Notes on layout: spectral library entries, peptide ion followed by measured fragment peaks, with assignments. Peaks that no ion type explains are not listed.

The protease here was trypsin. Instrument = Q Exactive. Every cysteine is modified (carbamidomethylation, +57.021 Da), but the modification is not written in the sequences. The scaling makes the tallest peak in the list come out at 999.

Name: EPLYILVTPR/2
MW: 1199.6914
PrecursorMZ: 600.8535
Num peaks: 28
136.076 816 Imm-Y
158.092 38 y1-17
173.128 68 internal VT-28
175.119 174 y1
183.149 110 internal PL-28
199.108 157 a2
199.180 56 internal IL-28
201.124 58 internal VT
209.092 195 b2-18
211.144 76 internal PL
227.103 57 b2
227.176 46 internal IL
249.160 384 internal LY-28
255.145 267 y2-17
272.171 199 y2
277.155 157 internal LY
322.176 123 b3-18
340.186 35 b3
356.192 58 y3-17
373.219 242 y3
374.206 58 internal PLY
472.288 332 y4
485.241 219 b4-18
585.372 999 y5
598.325 79 b5-18
698.456 833 y6
861.519 515 y7
974.606 250 y8
Confidence: confident